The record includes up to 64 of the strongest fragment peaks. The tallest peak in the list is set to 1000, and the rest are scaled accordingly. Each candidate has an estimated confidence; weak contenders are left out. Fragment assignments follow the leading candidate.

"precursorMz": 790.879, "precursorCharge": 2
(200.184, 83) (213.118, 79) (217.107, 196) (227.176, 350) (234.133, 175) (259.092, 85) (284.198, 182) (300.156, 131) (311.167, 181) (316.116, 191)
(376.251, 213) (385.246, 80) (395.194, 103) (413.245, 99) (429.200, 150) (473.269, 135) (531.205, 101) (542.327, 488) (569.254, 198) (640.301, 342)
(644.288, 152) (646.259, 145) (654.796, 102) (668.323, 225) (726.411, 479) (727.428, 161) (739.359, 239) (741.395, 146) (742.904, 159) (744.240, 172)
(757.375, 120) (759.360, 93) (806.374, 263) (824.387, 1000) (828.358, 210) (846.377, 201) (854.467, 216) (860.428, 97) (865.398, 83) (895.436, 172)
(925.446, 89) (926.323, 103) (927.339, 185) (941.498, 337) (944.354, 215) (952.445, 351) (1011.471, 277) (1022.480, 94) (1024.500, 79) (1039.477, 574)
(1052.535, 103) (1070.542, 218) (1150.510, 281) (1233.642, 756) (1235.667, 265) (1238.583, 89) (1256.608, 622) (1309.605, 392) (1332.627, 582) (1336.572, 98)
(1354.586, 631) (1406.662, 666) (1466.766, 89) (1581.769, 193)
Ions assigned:
| m/z | ion |
|---|---|
| 376.251 | y3 |
| 640.301 | y5 |
| 824.387 | y7 |
| 952.445 | y9 |
| 1039.477 | y10 |
| 1354.586 | y13 |
| 227.176 | b2 |
| 284.198 | b3 |
| 413.245 | b4 |
| 757.375 | b8 |
| 542.327 | y5-H3PO4 |
| 726.411 | y7-H3PO4 |
| 806.374 | y7-H2O |
| 854.467 | y9-H3PO4 |
| 941.498 | y10-H3PO4 |
| 1070.542 | y11-H3PO4 |
| 1150.510 | y11-H2O |
| 1256.608 | y13-H3PO4 |
| 1336.572 | y13-H2O |
| 668.323 | b7-H2O |
| 739.359 | b8-H2O |
| 385.246 | a4 |
| 259.092 | int(EE) |
| 300.156 | int(LGE) |
| 316.116 | int(GEE) |
| 429.200 | int(LGEE) |
Rank 1: ILGEESGAPSPS[Phospho]PQK[Label:2H(4)]
Match probability: 99%
Modifications: phosphorylation on S12 and a SILAC label on K15; Formula: C64H102[2H]4N17O27P; Bond coverage: 8 of 14; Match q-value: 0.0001; Protein match: Serine/threonine-protein kinase TAO2 (TAOK2, Q9UL54)

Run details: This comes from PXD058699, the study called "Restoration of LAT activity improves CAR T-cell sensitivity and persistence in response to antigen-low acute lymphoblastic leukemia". Sample from Homo sapiens. Digested with trypsin. For these measurements the instrument was Q Exactive HF-X. These are deconvoluted peaks, so an ion of higher charge, the precursor included, can appear at its 1+ m/z.